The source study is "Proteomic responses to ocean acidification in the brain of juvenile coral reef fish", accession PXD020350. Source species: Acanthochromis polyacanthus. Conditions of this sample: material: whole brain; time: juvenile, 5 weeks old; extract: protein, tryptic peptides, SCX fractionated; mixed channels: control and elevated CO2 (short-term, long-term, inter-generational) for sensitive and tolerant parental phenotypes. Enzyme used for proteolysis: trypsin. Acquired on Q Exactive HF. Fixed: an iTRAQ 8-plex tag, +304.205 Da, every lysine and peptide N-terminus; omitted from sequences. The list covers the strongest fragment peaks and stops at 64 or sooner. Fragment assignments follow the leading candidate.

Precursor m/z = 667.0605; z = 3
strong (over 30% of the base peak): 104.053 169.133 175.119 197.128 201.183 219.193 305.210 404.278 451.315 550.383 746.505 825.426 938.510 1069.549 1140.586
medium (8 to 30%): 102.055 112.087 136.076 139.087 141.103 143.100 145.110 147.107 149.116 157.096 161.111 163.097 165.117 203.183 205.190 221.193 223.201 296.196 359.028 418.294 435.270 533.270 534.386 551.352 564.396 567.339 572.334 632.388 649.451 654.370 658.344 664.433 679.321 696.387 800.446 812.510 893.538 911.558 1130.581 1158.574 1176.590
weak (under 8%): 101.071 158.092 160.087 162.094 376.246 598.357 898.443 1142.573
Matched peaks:
451.315  y_1
746.505  y_4
404.278  b_1
938.510  b_5
825.426  b_4
550.383  y_2
104.053  imm(M)
305.210  whole tag
1069.549  b_6
1140.586  b_7
435.270  y_9^3+
136.076  imm(Y)
696.387  b_3
567.339  b_2
296.196  internal-PVV
102.055  imm(E)
649.451  y_3
ID: VYEELMAIPVVK - 99%
Theoretical neutral mass: 1998.1685 Da | Share of listed intensity explained: 41% | Backbone bonds with an ion: 11 of 11 | Taxon: Acanthochromis polyacanthus | Stretches of unproven order: none